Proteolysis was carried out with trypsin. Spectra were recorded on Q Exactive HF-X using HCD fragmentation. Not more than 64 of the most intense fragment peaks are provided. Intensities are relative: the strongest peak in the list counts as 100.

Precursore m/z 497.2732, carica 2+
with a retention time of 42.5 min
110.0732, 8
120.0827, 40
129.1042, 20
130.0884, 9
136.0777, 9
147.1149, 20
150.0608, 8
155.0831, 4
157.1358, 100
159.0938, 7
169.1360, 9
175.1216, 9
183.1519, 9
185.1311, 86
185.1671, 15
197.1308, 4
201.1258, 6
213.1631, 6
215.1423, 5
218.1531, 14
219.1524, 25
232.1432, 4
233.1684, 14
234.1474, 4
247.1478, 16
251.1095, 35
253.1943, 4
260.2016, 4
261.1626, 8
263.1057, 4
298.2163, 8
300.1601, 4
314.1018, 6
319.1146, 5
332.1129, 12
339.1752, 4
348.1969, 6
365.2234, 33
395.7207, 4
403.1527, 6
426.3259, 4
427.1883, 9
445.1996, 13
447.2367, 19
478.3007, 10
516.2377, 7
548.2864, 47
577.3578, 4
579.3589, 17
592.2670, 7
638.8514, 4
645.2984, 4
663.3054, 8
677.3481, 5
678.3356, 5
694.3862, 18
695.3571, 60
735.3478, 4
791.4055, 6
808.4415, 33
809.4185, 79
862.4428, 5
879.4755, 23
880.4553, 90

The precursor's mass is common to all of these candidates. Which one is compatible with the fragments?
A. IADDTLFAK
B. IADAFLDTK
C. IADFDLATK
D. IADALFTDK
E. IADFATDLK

Selected: A, IADDTLFAK.

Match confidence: very strong, 99%
Peak labels: imm. F 120.0827, y1-H2O 129.1042, y1-NH3 130.0884, y1 147.1149, a2 157.1358, b2 185.1311, internal-TL-H2O 197.1308, y2-NH3 201.1258, internal-TL 215.1423, y2 218.1531, internal-LF-CO 233.1684, internal-LF 261.1626, b3 300.1601, internal-DDT-H2O 314.1018, internal-DDT 332.1129, y3-NH3 348.1969, y3 365.2234, internal-ADDT 403.1527, internal-DDTL 445.1996, b5 516.2377, y5 579.3589, y6 694.3862, y7-H2O 791.4055, y7 809.4185, y8-H2O 862.4428, y8 880.4553
Likely also present: IAIFTGTNR, 2+, precursor 496.79. Ions: y1 175.1216, b3 298.2163, y4 447.2367, y5 548.2864, y6 695.3571, y7 808.4415, y8 879.4755